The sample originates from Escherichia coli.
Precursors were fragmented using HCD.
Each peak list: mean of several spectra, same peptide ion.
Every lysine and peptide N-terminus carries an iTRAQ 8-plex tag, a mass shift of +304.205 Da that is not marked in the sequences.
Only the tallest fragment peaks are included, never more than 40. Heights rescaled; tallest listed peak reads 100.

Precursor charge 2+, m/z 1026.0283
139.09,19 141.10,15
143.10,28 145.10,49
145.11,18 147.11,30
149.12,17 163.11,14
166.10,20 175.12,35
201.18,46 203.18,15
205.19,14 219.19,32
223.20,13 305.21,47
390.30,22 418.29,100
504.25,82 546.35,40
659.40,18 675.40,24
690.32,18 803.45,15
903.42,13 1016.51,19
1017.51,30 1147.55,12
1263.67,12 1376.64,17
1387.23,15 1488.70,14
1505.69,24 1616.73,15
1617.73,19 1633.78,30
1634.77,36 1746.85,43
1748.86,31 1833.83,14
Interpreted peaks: y(1)+ at 175.12; cleaved tag at 305.21; a(1)+ at 390.30; b(1)+ at 418.29; y(5)+ at 504.25; b(2)+ at 546.35; b(3)+ at 675.40; y(7)+ at 690.32; b(4)+ at 803.45; y(9)+ at 903.42; y(10)+ at 1016.51; parent-NH3++ at 1017.51; y(11)+ at 1147.55; y(13)+ at 1376.64; y(14)-NH3+ at 1488.70; y(14)+ at 1505.69; y(15)-NH3+ at 1616.73; y(15)-NH3+ isotope at 1617.73; y(15)+ at 1633.78; y(15)+ isotope at 1634.77; b(13)+ at 1748.86
Top candidate: IQEQTMLNVADNSGAR
ID confidence: confident
PTMs: only the fixed ones; Elemental formula: C77[13C]7H143N26[15N]O30S; Calculated mass: 2050.0420 Da; Intensity explained: 60%; Protein's organism: Escherichia coli